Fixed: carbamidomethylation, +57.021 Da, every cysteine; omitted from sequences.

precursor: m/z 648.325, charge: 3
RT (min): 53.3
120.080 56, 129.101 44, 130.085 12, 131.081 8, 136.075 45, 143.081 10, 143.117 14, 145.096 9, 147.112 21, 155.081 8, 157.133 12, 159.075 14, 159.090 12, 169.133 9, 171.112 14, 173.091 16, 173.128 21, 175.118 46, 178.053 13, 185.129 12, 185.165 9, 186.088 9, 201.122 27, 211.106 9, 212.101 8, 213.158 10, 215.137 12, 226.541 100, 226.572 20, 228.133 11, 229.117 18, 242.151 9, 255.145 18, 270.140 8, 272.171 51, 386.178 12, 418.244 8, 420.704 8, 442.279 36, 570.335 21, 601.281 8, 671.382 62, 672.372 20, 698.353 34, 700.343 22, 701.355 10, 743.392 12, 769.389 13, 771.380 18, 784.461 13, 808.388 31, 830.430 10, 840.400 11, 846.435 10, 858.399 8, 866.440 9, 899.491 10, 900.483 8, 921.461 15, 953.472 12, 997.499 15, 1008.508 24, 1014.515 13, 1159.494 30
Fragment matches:
175.118  y1+
272.171  y2+
442.279  y4+
570.335  y5+
671.382  y6+
784.461  y7+
899.491  y8+
1014.515  y9+
921.461  y18++
386.178  b3+
601.281  b6+
700.343  b7+
771.380  b8+
858.399  b9+
1159.494  b12+
255.145  y2-NH3+
997.499  y9-NH3+
840.400  b9-H2O+
420.704  b9-H2O++
228.133  GVA internal
120.080  F immonium
Interpretation: TFHTGGVASADDITQGLPR
P(correct): 99%
Next best: none found
Matched intensity: 40%
Neutral mass: 1941.953 Da

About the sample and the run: The sample: material: tomb wall material. Digestion: trypsin. The instrument was Orbitrap Exploris 480.